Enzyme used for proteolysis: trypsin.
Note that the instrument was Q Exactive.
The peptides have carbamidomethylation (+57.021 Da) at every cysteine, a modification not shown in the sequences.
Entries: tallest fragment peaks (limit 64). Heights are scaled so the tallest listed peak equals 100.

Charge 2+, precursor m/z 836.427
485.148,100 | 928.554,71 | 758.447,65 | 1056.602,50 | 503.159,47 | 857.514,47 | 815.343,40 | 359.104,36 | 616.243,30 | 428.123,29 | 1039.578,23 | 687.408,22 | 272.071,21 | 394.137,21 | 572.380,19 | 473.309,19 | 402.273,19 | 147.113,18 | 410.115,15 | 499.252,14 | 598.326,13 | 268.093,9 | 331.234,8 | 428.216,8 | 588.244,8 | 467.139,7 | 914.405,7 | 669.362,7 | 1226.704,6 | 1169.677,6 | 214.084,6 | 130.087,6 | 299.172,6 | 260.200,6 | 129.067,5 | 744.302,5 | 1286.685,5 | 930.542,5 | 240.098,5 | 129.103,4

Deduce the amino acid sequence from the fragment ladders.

Neutral mass 1670.839 Da (precursor m/z 836.427, 2+).

y-ion series, C-terminus onward, starting at 19.018 (water plus a proton):
y1 147.113: +128.095 = K
y2 260.200: +113.087 = L/I
y3 331.234: +71.034 = A
y4 402.273: +71.039 = A
y5 473.309: +71.036 = A
y6 572.380: +99.071 = V
y7 687.408: +115.028 = D
y8 758.447: +71.039 = A
y9 857.514: +99.067 = V
y10 928.554: +71.040 = A
y11 1056.602: +128.048 = Q
y12 1169.677: +113.075 = L/I
y13 1226.704: +57.027 = G
Going from the last y ion to the whole peptide (MH+): 445.14 = a gap that this step does not resolve

b series, read from the N-terminus, beginning at a proton (1.007):
b 272.071: +271.064 = a gap that this step does not resolve
b 359.104: +87.033 = S
b 503.159: +144.055 = a gap that fits G + S (order open)
b 616.243: +113.084 = L/I
b 744.302: +128.059 = Q
b 815.343: +71.041 = A
b 914.405: +99.062 = V

Across the two ladders, b 359.104 to the complement of y 1226.704: 87.05 = S

Combined: [271.064 Da]SSGLQAVADVAAALK. These steps give only the mass of each gap. Any L could be I.

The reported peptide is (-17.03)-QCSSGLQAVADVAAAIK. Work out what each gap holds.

271.064 = (-17.03)-QC(+57.02) (calculated 271.063)
Peptide mass: 1670.830 Da (calculated).

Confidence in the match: 99%
Matched peaks:
129.103 y1-H2O+
130.087 y1-NH3+
147.113 y1+
260.200 y2+
272.071 b2+
299.172 int(GLQ)
331.234 y3+
359.104 b3+
402.273 y4+
428.123 b4-H2O+
473.309 y5+
485.148 b5-H2O+
503.159 b5+
572.380 y6+
588.244 a6+
616.243 b6+
687.408 y7+
744.302 b7+
758.447 y8+
815.343 b8+
857.514 y9+
914.405 b9+
928.554 y10+
1039.578 y11-NH3+
1056.602 y11+
1169.677 y12+
1226.704 y13+